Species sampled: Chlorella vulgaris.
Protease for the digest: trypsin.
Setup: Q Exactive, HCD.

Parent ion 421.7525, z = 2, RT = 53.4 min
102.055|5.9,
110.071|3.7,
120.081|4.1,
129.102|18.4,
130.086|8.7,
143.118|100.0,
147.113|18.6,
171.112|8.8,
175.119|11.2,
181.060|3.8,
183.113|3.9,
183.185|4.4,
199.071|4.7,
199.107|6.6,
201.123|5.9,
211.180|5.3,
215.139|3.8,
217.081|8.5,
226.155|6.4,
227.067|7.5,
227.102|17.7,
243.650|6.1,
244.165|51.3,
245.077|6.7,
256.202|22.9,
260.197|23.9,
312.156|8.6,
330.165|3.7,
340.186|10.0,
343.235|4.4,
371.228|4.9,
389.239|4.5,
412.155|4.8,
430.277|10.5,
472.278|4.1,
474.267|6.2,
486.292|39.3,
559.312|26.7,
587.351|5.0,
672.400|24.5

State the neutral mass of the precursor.
With 1.00728 as the proton mass, (m/z − 1.00728) × 2 = 841.490 Da.

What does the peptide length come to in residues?
It contains 7 residues.

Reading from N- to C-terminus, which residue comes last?
Residue: lysine (K).

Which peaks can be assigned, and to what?
ion	m/z
y(1)	147.11
y(2)	244.17
y(3)	343.24
y(4)	472.28
y(5)	559.31
y(6)	672.40
b(1)	171.11
b(3)	371.23
y(1)-H2O	129.10
y(1)-NH3	130.09
y(2)-H2O	226.16
a(1)	143.12
a(2)	256.20
internal LS-H2O	183.11
internal SE-H2O	199.07
internal LS	201.12
internal SE	217.08
internal LSE-H2O	312.16
internal LSE	330.17
imm. E	102.06

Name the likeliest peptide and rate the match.
(cam)-LLSEVPK (probable, 90%)

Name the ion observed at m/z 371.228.
The ion b(3) gives the peak at m/z 371.228; it corresponds to the first 3 residues (LLS), charge 1+.